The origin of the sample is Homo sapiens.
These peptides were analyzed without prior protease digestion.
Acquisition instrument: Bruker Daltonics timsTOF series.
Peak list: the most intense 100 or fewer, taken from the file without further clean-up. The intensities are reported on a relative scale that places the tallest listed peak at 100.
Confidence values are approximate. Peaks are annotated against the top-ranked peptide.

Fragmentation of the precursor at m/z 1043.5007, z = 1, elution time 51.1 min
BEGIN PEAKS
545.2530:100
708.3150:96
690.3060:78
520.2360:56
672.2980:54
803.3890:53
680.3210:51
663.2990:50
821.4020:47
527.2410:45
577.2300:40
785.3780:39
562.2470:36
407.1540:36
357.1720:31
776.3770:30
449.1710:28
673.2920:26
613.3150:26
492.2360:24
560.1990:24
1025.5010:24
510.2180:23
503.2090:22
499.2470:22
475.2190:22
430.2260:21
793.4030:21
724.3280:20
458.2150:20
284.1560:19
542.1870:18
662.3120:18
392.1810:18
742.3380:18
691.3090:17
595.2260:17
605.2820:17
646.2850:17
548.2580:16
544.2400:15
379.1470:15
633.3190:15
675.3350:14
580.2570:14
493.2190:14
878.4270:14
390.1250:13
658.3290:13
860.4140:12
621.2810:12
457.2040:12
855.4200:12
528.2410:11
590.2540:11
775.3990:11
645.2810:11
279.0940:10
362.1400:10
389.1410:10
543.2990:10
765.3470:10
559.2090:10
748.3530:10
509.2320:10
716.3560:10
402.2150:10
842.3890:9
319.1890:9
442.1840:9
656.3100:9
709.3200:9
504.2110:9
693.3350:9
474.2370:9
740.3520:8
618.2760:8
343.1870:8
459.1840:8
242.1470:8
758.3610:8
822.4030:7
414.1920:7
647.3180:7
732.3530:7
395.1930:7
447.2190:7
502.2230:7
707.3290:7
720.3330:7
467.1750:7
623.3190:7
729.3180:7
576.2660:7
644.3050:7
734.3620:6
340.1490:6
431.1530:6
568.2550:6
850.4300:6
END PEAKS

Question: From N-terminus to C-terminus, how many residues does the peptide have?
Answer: Residue count: 9.

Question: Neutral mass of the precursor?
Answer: 1042.493 Da, found by subtracting 1.00728 from the m/z and multiplying the difference by 1.

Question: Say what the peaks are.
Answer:
  499.2470 y4+
  742.3380 y6+ +QD
  855.4200 y7+ +I
  430.2260 b4+
  545.2530 b5+ +D
  708.3150 b6+ +Y
  821.4020 b7+ +L
  878.4270 b8+ +G
  724.3280 y6-H2O+
  527.2410 b5-H2O+
  690.3060 b6-H2O+
  803.3890 b7-H2O+
  860.4140 b8-H2O+
  680.3210 a6+
  793.4030 a7+
  850.4300 a8+
  1025.5010 p-H2O+
  357.1720 int. IQD
  392.1810 int. DYL
  407.1540 int. QDY
  458.2150 int. TIQD
  520.2360 int. IQDY
  528.2410 b5-H2O+ isotope
  691.3090 b6-H2O+ isotope
  709.3200 b6+ isotope
  822.4030 b7+ isotope

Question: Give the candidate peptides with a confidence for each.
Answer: STIQDYLGF
Match probability: 0.99

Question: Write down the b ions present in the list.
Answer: b4, b5, b6, b7 and b8.

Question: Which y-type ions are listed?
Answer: y4, y6 and y7.

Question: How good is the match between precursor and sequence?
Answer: A theoretical m/z of 1043.5044 puts the error at -3.5 ppm.